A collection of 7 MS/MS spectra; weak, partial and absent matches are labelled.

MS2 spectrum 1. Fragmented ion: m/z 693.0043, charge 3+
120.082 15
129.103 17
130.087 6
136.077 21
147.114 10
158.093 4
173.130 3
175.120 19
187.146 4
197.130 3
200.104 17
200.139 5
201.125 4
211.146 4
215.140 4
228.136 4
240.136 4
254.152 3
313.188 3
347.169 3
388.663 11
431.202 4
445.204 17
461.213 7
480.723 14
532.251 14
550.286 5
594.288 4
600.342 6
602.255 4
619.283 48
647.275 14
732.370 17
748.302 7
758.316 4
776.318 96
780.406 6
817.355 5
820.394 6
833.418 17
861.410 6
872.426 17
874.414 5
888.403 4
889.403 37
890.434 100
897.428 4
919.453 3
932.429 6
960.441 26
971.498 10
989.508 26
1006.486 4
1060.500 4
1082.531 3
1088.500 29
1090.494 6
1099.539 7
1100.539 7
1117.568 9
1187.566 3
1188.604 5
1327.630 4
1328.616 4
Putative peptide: M[+15.9949]ISTSE[-18.0106]EIAQVGTISANGDR, very low, 20%; alternatively M[+15.9949]ISTS[-18.0106]EEIAQVGTISANGDR, very low, 20%; alternatively M[+15.9949]IS[-18.0106]TSEEIAQVGTISANGDR, very low, 20%; alternatively M[+15.9949]IST[-18.0106]SEEIAQVGTISANGDR, very low, 20%; alternatively something unlisted, very low, 20%
Peaks accounted for, assuming the first: 175.120 [y1], 347.169 [y3], 461.213 [y4], 532.251 [y5], 619.283 [y6], 732.370 [y7], 833.418 [y8], 890.434 [y9], 989.508 [y10], 1117.568 [y11], 1188.604 [y12], 647.275 [b6], 776.318 [b7], 889.403 [b8], 960.441 [b9], 1088.500 [b10], 1187.566 [b11], 158.093 [y1-NH3], 602.255 [y6-NH3], 872.426 [y9-H2O], 971.498 [y10-H2O], 1100.539 [y11-NH3], 550.286 [y11-H2O++], 197.130 [b2-CH4SO], 431.202 [b4-H2O], 1327.630 [b13-H2O], 1328.616 [b13-NH3], 861.410 [a8], 1060.500 [a10], 173.130 [internal IS-CO], 187.146 [internal TI-CO], 200.104 [internal AQ], 200.139 [internal QV-CO], 201.125 [internal IS], 215.140 [internal TI], 228.136 [internal QV], 313.188 [internal IAQ]

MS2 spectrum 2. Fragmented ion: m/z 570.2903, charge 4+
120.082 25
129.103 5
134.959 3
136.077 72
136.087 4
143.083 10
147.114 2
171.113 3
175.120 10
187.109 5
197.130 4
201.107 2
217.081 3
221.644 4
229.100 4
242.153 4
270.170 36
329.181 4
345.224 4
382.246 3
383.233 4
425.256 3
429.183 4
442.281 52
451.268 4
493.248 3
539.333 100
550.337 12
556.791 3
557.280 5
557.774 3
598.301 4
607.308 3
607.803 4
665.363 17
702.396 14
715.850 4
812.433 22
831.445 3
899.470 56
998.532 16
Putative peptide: M[+15.9949]T[-18.0106]PTKPMVVETFSEYPPLGR, very low, 10%; alternatively M[+15.9949]TPT[-18.0106]KPMVVETFSEYPPLGR, very low, 10%; alternatively M[+15.9949]TPTKPMVVE[-18.0106]TFSEYPPLGR, very low, 5%; alternatively something unlisted, medium, 75%
Peaks accounted for, assuming the first: 175.120 [y1], 345.224 [y3], 442.281 [y4], 221.644 [y4++], 539.333 [y5], 270.170 [y5++], 702.396 [y6], 831.445 [y7], 429.183 [b4], 557.280 [b5], 607.308 [b11++], 425.256 [y4-NH3], 598.301 [b11-H2O++], 715.850 [b13-NH3++], 171.113 [internal LG], 201.107 [internal PM-CO], 229.100 [internal PM], 120.082 [imm F], 136.077 [imm Y]

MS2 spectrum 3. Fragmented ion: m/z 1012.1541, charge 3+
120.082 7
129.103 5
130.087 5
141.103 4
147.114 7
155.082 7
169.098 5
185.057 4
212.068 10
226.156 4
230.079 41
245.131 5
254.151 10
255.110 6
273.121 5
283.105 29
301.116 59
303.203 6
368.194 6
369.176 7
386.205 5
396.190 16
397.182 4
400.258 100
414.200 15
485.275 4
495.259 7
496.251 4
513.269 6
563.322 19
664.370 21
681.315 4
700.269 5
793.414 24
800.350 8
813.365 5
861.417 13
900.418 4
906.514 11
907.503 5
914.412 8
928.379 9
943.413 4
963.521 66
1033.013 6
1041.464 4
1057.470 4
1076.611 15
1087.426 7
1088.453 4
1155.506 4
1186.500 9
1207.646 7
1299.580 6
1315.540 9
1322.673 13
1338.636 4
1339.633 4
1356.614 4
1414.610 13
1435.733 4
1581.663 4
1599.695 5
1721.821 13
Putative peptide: NN[+0.9840]AIVC[+57.0215]NIGHFDNEIDMLGLETYPGVK, low, 50%; alternatively N[+0.9840]NAIVC[+57.0215]NIGHFDNEIDMLGLETYPGVK, low, 50%
Peaks accounted for, assuming the first: 147.114 [y1], 303.203 [y3], 400.258 [y4], 563.322 [y5], 664.370 [y6], 793.414 [y7], 963.521 [y9], 1076.611 [y10], 1207.646 [y11], 1322.673 [y12], 230.079 [b2], 301.116 [b3], 414.200 [b4], 513.269 [b5], 1356.614 [b12], 1599.695 [b14], 800.350 [b14++], 914.412 [b16++], 129.103 [y1-H2O], 130.087 [y1-NH3], 212.068 [b2-H2O], 283.105 [b3-H2O], 396.190 [b4-H2O], 495.259 [b5-H2O], 273.121 [a3], 386.205 [a4], 485.275 [a5], 155.082 [internal PG], 245.131 [internal ML], 254.151 [internal PGV], 120.082 [imm F]

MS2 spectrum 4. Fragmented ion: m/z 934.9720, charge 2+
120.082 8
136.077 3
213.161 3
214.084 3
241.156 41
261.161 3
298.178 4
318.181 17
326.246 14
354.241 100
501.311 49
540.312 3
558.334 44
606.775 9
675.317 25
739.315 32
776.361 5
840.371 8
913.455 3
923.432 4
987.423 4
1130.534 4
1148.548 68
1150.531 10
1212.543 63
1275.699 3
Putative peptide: [+27.9949]-VILFGVPGAFTPTC[+57.0215]SM[+15.9949]K, fairly high, 90%
Peaks accounted for: 739.315 [y6], 840.371 [y7], 987.423 [y8], 1212.543 [y11], 606.775 [y11++], 241.156 [b2], 354.241 [b3], 501.311 [b4], 558.334 [b5], 675.317 [y6-CH4SO], 776.361 [y7-CH4SO], 923.432 [y8-CH4SO], 1148.548 [y11-CH4SO], 213.161 [a2], 326.246 [a3], 261.161 [internal LF], 318.181 [internal LFG], 120.082 [imm F]

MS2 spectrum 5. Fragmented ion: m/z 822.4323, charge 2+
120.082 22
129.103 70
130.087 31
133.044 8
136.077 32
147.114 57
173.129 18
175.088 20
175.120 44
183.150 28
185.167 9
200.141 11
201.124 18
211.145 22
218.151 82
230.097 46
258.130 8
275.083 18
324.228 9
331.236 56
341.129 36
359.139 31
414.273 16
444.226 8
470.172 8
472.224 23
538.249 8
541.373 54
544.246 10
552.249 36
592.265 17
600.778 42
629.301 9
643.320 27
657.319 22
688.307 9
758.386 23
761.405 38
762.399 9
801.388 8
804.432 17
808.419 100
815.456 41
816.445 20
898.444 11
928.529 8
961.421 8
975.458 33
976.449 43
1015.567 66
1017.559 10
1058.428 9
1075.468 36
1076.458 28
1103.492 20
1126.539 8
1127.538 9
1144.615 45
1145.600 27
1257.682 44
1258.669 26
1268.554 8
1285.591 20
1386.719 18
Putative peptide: M[+15.9949]KE[-18.0106]LESIC[+57.0215]NPIIAK, fairly high, 85%; alternatively something unlisted, very low, 15%
Peaks accounted for: 147.114 [y1], 218.151 [y2], 331.236 [y3], 541.373 [y5], 815.456 [y7], 928.529 [y8], 1015.567 [y9], 1144.615 [y10], 1257.682 [y11], 629.301 [b5], 1103.492 [b9], 552.249 [b9++], 600.778 [b10++], 657.319 [b11++], 129.103 [y1-H2O], 130.087 [y1-NH3], 200.141 [y2-H2O], 201.124 [y2-NH3], 258.130 [b2-H2O], 592.265 [b10-NH3++], 324.228 [internal PII], 133.044 [imm C(cam)]

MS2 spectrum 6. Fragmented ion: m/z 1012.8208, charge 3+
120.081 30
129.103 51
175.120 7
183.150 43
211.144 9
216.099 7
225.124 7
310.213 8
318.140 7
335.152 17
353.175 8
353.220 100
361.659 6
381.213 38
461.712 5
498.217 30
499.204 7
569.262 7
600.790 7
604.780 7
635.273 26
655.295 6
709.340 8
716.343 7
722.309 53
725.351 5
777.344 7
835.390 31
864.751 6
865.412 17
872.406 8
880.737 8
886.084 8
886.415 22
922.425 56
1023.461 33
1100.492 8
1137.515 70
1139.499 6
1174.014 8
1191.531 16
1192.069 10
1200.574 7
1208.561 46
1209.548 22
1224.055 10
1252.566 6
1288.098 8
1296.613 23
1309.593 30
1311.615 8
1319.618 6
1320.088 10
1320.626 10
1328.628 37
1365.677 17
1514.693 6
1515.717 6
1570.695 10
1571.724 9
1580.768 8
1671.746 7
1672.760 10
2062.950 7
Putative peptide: [-18.0106]-ELGVPIVM[+15.9949]HDYLTGGFTANTSLSHYC[+57.0215]R, medium, 75%; alternatively something unlisted, very low, 25%
Peaks accounted for: 175.120 [y1], 335.152 [y2], 498.217 [y3], 635.273 [y4], 318.140 [y4++], 722.309 [y5], 361.659 [y5++], 835.390 [y6], 922.425 [y7], 461.712 [y7++], 1023.461 [y8], 1137.515 [y9], 569.262 [y9++], 1208.561 [y10], 604.780 [y10++], 1309.593 [y11], 655.295 [y11++], 1570.695 [y14], 1671.746 [y15], 2062.950 [y18], 1100.492 [y19++], 1174.014 [y20++], 1328.628 [y23++], 225.124 [b2], 381.213 [b4], 1365.677 [b12], 1580.768 [b15], 1191.531 [y10-NH3], 777.344 [y14-NH3++], 1319.618 [y23-H2O++], 1320.088 [y23-NH3++], 353.220 [a4], 183.150 [internal PI-CO], 211.144 [internal PI], 216.099 [internal NT], 310.213 [internal VPI], 709.340 [internal PIVM[+15.9949]HD], 120.081 [imm F], 1672.760 [y15 13C]

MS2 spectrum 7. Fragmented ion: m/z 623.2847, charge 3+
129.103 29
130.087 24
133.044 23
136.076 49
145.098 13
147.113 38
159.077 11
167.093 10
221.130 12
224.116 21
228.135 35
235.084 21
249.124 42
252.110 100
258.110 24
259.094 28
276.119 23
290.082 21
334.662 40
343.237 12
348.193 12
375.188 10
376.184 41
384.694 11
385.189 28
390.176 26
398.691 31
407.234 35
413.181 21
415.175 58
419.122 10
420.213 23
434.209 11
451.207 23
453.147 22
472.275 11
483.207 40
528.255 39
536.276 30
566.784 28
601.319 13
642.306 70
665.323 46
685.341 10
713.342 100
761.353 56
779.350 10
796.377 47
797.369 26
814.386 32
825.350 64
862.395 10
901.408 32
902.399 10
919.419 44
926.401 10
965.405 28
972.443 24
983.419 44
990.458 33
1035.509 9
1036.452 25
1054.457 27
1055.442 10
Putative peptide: [+57.0215]-GHYLNATAGTC[+57.0215]EEM[+15.9949]IK, very low, 30%; alternatively [+57.0215]-GHYLNATAGTC[+57.0215]EEM[+15.9949]LK, very low, 30%; alternatively GH[+57.0215]YLNATAGTC[+57.0215]EEM[+15.9949]IK, very low, 15%; alternatively something unlisted, very low, 25%
Peaks accounted for, assuming the first: 147.113 [y1], 407.234 [y3], 536.276 [y4], 665.323 [y5], 825.350 [y6], 413.181 [y6++], 926.401 [y7], 983.419 [y8], 1054.457 [y9], 252.110 [b2], 415.175 [b3], 528.255 [b4], 642.306 [b5], 713.342 [b6], 814.386 [b7], 129.103 [y1-H2O], 130.087 [y1-NH3], 343.237 [y3-CH4SO], 472.275 [y4-CH4SO], 601.319 [y5-CH4SO], 761.353 [y6-CH4SO], 862.395 [y7-CH4SO], 919.419 [y8-CH4SO], 965.405 [y8-H2O], 483.207 [y8-H2O++], 990.458 [y9-CH4SO], 1036.452 [y9-H2O], 796.377 [b7-H2O], 797.369 [b7-NH3], 398.691 [b7-H2O++], 434.209 [b8-H2O++], 224.116 [a2], 685.341 [a6], 159.077 [internal GT], 228.135 [internal LN], 259.094 [internal EE], 290.082 [internal C[+57.0215]E], 419.122 [internal C[+57.0215]EE], 133.044 [imm C(cam)], 136.076 [imm Y]

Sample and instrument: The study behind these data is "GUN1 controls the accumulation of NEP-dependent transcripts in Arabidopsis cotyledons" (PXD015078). The sample material stems from Arabidopsis thaliana. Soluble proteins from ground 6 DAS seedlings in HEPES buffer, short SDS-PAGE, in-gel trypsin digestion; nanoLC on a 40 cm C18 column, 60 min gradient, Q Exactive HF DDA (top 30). Peptides were produced with trypsin as the protease.